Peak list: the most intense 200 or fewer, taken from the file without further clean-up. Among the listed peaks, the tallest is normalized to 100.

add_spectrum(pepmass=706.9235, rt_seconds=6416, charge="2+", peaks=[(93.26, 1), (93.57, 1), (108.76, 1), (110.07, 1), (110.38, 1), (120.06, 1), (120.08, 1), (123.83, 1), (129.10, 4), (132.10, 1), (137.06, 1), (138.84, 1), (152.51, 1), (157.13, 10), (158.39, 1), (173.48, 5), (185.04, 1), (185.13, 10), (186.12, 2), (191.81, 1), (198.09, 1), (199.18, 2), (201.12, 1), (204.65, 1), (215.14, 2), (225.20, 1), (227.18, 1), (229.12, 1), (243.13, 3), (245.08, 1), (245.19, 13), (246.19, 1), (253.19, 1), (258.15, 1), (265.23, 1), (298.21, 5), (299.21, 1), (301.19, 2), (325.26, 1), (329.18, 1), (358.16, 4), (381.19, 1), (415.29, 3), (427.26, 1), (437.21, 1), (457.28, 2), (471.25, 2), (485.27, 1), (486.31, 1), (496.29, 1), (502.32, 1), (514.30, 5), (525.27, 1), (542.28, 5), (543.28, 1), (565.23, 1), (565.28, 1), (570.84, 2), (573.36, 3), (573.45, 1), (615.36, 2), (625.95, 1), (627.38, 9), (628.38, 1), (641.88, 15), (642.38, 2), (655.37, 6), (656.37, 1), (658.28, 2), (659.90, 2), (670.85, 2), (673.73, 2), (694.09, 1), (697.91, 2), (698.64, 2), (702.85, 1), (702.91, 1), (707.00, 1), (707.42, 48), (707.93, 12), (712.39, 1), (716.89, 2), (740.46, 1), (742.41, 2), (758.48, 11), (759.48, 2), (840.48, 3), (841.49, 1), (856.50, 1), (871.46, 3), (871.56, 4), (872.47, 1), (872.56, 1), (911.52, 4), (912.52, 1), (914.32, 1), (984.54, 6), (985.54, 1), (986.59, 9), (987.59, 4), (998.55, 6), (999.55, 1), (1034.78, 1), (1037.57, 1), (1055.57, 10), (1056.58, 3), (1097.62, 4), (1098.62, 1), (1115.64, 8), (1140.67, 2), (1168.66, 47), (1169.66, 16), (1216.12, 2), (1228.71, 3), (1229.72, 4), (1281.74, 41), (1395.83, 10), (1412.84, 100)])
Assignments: 132.10 y1 +L | 245.19 y2 +L | 415.29 y4 +GL | 502.32 y5 +S | 573.36 y6 +A | 758.48 y8 +GK | 871.56 y9 +L | 986.59 y10 +D | 1115.64 y11 +E | 1228.71 y12 +L | 185.13 b2 +AL | 298.21 b3 +L | 427.26 b4 +E | 542.28 b5 +D | 655.37 b6 +L | 712.39 b7 +G | 840.48 b8 +K | 911.52 b9 +A | 998.55 b10 +S | 1055.57 b11 +G | 1168.66 b12 +L | 1281.74 b13 +L | 227.18 y2-H2O | 740.46 y8-H2O | 1097.62 y11-H2O | 1037.57 b11-H2O | 157.13 a2 | 1140.67 a12 | 697.91 precursor-H2O(2+) | 1412.84 precursor | 186.12 internal GK | 201.12 internal DL-CO | 215.14 internal LE-CO | 229.12 internal DL | 243.13 internal LE | 245.08 internal ED | 258.15 internal SGL | 329.18 internal ASGL | 358.16 internal LED | 471.25 internal LLED | 246.19 y2 M+1 | 299.21 b3 M+1 | 543.28 b5 M+1 | 656.37 b6 M+1 | 759.48 y8 M+1 | 841.49 b8 M+1 | 872.56 y9 M+1 | 912.52 b9 M+1 | 987.59 y10 M+1 | 999.55 b10 M+1 | 1056.58 b11 M+1 | 1098.62 y11-H2O M+1 | 1169.66 b12 M+1
ID: ALLEDLGKASGLLL, very strong, 99%
PTMs: none | Chemical formula: C64H113N15O20 | Calculated mass: 1411.8286 Da | Bond coverage: 12 of 13 | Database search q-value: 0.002 | Protein's organism: Homo sapiens | Stretches of unproven order: A1-L2

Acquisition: Sampled organism(s): Homo sapiens. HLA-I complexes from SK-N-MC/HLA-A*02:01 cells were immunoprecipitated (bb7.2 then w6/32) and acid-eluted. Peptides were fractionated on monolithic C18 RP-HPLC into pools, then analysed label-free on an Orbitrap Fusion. The sample: run type: fraction series; strain: SK-N-MC expressing HLA-A*02:01; material: cells; health: Ewing sarcoma; treatment: untreated; extract: HLA class I peptides (bb7.2 immunoprecipitation); fraction: 10. Protease digestion: not performed. Data acquired on Orbitrap Fusion.